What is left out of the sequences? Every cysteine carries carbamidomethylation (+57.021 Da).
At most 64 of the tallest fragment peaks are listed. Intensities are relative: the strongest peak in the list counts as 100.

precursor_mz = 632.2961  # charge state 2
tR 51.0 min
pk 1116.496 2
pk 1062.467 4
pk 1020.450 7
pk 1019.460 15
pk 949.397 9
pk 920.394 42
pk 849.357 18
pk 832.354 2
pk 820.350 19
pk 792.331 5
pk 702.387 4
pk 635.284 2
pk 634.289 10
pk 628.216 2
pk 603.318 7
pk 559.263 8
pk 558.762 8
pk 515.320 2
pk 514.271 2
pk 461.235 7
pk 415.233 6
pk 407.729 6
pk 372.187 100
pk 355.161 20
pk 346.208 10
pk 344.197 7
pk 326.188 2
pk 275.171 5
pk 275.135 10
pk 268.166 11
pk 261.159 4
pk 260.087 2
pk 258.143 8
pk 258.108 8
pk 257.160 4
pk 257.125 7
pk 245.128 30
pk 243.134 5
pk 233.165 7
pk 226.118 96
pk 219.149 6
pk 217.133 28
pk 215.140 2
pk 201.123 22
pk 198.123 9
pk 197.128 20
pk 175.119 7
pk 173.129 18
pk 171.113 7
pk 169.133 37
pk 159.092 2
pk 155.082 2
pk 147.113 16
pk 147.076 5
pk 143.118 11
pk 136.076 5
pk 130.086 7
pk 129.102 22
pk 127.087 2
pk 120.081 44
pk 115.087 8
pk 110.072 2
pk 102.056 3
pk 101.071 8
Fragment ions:
120.081	F immonium
920.394	y9
245.128	b2
217.133	a2
129.102	y1-18
849.357	y8
147.113	y1
1019.460	y10
268.166	int PVA
346.208	y3
559.263	y11^2 isotope
258.143	y2-17
101.071	Q immonium
558.762	y11^2
130.086	y1-17
344.197	b3
461.235	y4
415.233	b4
792.331	y7
275.171	y2
257.160	y2-18
102.056	E immonium
326.188	b3-18
First choice: FPVAGSEDDAQK, near certain
Modified residues: none
Monoisotopic mass: 1262.5779 Da
Error: -0.2 ppm
Share of listed intensity explained: 38%
Cleavages seen: 9 of 11
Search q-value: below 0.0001

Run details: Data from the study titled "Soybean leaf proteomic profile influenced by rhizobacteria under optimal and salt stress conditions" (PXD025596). The analysed material came from Glycine max. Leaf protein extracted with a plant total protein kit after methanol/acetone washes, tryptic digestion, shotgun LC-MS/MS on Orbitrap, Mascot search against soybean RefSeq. The sample: material: leaf; setting: growth chamber, vermiculite; time: 28 days after planting. Cleaved with trypsin. Spectra from Q Exactive HF.